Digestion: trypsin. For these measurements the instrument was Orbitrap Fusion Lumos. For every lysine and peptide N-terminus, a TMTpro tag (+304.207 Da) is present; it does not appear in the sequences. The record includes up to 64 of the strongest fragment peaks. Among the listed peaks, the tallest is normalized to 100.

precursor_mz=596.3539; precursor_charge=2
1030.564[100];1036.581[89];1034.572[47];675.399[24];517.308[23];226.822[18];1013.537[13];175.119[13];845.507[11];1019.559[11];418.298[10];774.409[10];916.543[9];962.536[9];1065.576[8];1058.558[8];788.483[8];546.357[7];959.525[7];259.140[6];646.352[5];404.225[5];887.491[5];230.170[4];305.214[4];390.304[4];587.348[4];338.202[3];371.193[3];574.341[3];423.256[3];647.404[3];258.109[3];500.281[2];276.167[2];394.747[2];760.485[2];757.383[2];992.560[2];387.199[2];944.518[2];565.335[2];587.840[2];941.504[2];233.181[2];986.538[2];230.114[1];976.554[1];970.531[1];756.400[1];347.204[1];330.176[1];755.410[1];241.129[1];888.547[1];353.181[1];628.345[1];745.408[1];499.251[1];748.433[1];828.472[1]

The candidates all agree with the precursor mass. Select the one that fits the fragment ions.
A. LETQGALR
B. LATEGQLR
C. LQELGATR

The peptide is LQELGATR (C).

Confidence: secure
Marked peaks: 675.399: b3, 517.308: y5, 175.119: y1, 845.507: b5, 418.298: b1, 774.409: y7, 916.543: b6, 788.483: b4, 546.357: b2, 259.140: y2-NH3, 646.352: y6, 404.225: y4, 305.214: whole tag, 390.304: a1, 587.348: precursor-H2O++, 371.193: internal QEL, 647.404: a3, 500.281: y5-NH3, 276.167: y2, 760.485: a4, 757.383: y7-NH3, 387.199: y4-NH3, 587.840: precursor-NH3++, 230.114: internal GAT, 756.400: y7-H2O, 347.204: y3, 330.176: y3-NH3, 888.547: a6, 353.181: internal QEL-H2O, 628.345: y6-H2O, 828.472: b5-NH3